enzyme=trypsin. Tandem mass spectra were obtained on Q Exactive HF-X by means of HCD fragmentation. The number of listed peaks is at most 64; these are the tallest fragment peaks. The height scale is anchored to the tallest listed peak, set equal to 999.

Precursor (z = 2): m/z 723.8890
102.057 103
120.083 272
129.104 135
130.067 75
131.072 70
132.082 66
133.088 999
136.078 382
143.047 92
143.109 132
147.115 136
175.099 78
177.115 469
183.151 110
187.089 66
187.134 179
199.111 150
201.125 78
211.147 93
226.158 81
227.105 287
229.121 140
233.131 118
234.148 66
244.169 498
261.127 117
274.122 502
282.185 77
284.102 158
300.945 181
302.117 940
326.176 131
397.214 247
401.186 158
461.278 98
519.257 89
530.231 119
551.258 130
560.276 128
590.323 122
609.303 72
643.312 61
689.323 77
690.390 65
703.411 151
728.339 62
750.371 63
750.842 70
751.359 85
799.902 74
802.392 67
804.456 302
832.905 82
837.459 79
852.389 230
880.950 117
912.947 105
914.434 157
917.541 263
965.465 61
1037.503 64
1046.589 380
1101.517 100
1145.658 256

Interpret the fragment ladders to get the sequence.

Precursor record: m/z 723.8890 | charge 2+ | neutral mass 1445.763 Da.

Here is the y series, read from the C-terminus and starting from water plus a proton (19.018):
y1 147.115: +128.097 = K
y2 234.148: +87.033 = S
y4 461.278: +227.130 = a gap, perhaps A + R, or L/I + N, or Q + V
y5 590.323: +129.045 = E
y6 703.411: +113.088 = L/I
y7 804.456: +101.045 = T
y8 917.541: +113.085 = L/I
y9 1046.589: +129.048 = E
y10 1145.658: +99.069 = V
Last y ion to MH+: 301.11 = a gap, perhaps D + W

The b ions, taken from the N-terminus, build up from a proton (1.007):
b2 302.117: +301.110 = a gap, perhaps D + W
b3 401.186: +99.069 = V
b4 530.231: +129.045 = E
b5 643.312: +113.081 = L/I

Putting the steps together: [301.110]VELTLE[227.130]SK. This is not a full sequence. L is written for L/I.

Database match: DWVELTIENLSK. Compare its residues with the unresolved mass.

- DW: calculated 301.106, observed 301.110
- NL: calculated 227.127, observed 227.130
The peptide's calculated mass is 1445.740 Da.

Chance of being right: 0.99
Assignments: 147.12: y1 | 234.15: y2 | 461.28: y4 | 590.32: y5 | 703.41: y6 | 804.46: y7 | 917.54: y8 | 1046.59: y9 | 1145.66: y10 | 302.12: b2 | 401.19: b3 | 530.23: b4 | 643.31: b5 | 129.10: y1-H2O | 274.12: a2 | 102.06: E immonium